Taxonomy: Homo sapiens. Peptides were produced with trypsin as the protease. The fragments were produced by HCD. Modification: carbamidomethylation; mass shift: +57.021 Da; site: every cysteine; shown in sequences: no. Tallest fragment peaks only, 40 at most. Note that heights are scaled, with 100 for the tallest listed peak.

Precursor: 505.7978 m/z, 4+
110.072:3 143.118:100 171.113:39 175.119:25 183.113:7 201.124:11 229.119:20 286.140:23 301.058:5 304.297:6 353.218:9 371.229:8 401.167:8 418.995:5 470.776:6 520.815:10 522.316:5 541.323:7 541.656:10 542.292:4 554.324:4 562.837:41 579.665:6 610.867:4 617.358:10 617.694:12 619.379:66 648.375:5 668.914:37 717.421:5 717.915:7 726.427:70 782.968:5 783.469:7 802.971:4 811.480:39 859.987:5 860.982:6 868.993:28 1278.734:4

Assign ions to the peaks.
175.119 → y1
470.776 → y7++
562.837 → y9++
619.379 → y10++
668.914 → y11++
726.427 → y12++
782.968 → y13++
522.316 → y13+++
811.480 → y14++
541.323 → y14+++
868.993 → y15++
579.665 → y15+++
617.358 → y16+++
171.113 → b2
554.324 → y9-NH3++
610.867 → y10-NH3++
717.421 → y12-H2O++
717.915 → y12-NH3++
802.971 → y14-NH3++
859.987 → y15-H2O++
143.118 → a2
201.124 → int. LD-CO
229.119 → int. LD
286.140 → int. LDG
401.167 → int. DGLD
541.656 → y14+++ isotope
617.694 → y16+++ isotope
783.469 → y13++ isotope

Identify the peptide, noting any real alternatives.
AVLDGLDVLLAQEVRPRR
Assignment confidence: 0.99
Other candidates: none